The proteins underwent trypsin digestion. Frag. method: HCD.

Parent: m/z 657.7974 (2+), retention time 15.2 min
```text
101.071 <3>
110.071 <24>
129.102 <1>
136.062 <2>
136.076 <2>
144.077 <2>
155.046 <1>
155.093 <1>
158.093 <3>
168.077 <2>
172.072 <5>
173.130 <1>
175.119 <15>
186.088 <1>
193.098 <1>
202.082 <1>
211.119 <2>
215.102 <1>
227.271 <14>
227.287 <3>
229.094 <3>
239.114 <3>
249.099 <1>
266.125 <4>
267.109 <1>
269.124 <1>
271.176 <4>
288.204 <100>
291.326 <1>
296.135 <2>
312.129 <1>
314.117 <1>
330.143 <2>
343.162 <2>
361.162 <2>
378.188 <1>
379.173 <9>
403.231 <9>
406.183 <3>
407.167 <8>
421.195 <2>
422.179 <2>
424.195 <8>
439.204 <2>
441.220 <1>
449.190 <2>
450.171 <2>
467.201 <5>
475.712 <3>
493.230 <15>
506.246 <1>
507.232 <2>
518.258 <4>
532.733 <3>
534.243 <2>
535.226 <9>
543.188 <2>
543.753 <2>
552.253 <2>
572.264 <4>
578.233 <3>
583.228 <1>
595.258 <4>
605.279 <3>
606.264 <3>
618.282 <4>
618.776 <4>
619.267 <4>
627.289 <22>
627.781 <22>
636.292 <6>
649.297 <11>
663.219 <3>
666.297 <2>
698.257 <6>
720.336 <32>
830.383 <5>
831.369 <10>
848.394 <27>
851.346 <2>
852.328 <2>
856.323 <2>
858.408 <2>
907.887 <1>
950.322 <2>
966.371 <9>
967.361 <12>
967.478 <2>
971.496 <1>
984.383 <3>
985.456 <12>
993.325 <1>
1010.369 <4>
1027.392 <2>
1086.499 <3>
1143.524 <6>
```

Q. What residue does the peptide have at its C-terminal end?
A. R, that is, arginine.

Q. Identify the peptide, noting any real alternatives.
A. {"(carb)-QGTHQAMDDIR": "good, 85%"}

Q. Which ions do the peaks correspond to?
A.
imm. Q 101.071
imm. H 110.071
a1 144.077
y1-NH3 158.093
b1 172.072
y1 175.119
internal-TH-CO 211.119
b2 229.094
internal-TH 239.114
internal-HQ 266.125
y2-NH3 271.176
y2 288.204
internal-GTH 296.135
b3-H2O 312.129
b3 330.143
y3 403.231
internal-GTHQ 424.195
a4 439.204
b4-H2O 449.190
b4-NH3 450.171
b4 467.201
y8++ 493.230
y4 518.258
y9++ 543.753
y10++ 572.264
b5-NH3 578.233
b5 595.258
y5 649.297
b6 666.297
y6 720.336
y7-H2O 830.383
y7-NH3 831.369
y7 848.394
y8 985.456
b9-NH3 1010.369
b9 1027.392
y9 1086.499
y10 1143.524

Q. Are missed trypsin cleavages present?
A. Missed cleavages: none.

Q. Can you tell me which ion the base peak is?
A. mz=288.204; ion=y2; description=the last 2 residues (IR), charge 1+

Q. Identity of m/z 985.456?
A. The annotation at m/z 985.456 is y8, which stands for the last 8 residues (HQAMDDIR), charge 1+.